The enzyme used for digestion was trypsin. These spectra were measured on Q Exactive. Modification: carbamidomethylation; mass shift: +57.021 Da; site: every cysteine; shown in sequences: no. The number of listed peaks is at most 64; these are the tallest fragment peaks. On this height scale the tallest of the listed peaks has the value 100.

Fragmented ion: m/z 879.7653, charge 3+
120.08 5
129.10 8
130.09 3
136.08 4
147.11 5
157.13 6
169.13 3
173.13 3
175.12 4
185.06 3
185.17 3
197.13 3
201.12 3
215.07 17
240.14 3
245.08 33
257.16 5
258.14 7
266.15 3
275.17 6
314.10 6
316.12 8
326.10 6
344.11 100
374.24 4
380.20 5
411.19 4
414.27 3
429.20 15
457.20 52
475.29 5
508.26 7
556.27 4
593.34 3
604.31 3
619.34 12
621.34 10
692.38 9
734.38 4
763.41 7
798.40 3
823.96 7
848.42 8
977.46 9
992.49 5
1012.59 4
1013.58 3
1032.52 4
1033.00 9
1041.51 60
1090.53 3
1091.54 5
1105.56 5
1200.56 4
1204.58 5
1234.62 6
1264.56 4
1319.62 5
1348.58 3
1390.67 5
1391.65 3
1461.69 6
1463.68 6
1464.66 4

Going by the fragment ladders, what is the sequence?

Precursor m/z 879.7653, charge 3+, neutral mass 2636.274 Da.

y series, read from the C-terminus, starting from water plus a proton (19.018):
y1 147.11: +128.09 = K
y2 275.17: +128.06 = Q
y3 374.24: +99.07 = V
y4 475.29: +101.05 = T
y6 619.34: +144.05 = a gap (could be G + S, in either order)
y7 734.38: +115.04 = D
y8 848.42: +114.04 = N
y9 977.46: +129.04 = E
y10 1090.53: +113.07 = L/I
y11 1204.58: +114.05 = N
y12 1319.62: +115.04 = D
y13 1390.67: +71.05 = A
y14 1461.69: +71.02 = A
Remaining mass between the last y ion and MH+: 1175.59 = an unread stretch

b ladder, read from the N-terminal end, beginning with a proton (1.007):
b ion 215.07: +214.06 = an unread stretch
b ion 344.11: +129.04 = E
b ion 457.20: +113.09 = L/I
b ion 556.27: +99.07 = V

Joining the ladders at b 556.27 and y 1461.69: 620.33 = an unread stretch

The steps fix <214.06>ELV<620.33>AADNLEND<144.05>TVQK, where a mass stands for residues that they leave open. L is written for L/I.

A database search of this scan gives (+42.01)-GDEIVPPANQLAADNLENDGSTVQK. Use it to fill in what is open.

Gap 214.06 -> (+42.01)-GD (214.059)
Gap 620.33 -> PPANQL (620.328)
Gap 144.05 -> GS (144.053)
Its calculated mass is 2636.257 Da, and the precursor gives 2636.274.

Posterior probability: 99%
Matched peaks:
147.11 y1+
275.17 y2+
374.24 y3+
475.29 y4+
619.34 y6+
734.38 y7+
848.42 y8+
977.46 y9+
1090.53 y10+
1204.58 y11+
1319.62 y12+
1390.67 y13+
1461.69 y14+
1041.51 y20++
215.07 b2+
344.11 b3+
457.20 b4+
556.27 b5+
129.10 y1-H2O+
130.09 y1-NH3+
257.16 y2-H2O+
258.14 y2-NH3+
1032.52 y20-H2O++
1033.00 y20-NH3++
326.10 b3-H2O+
316.12 a3+
429.20 a4+
169.13 internal VP-CO
173.13 internal TV-CO
197.13 internal VP
201.12 internal TV
245.08 internal DE
266.15 internal PPA
380.20 internal PPAN
508.26 internal PPANQ
621.34 internal PPANQL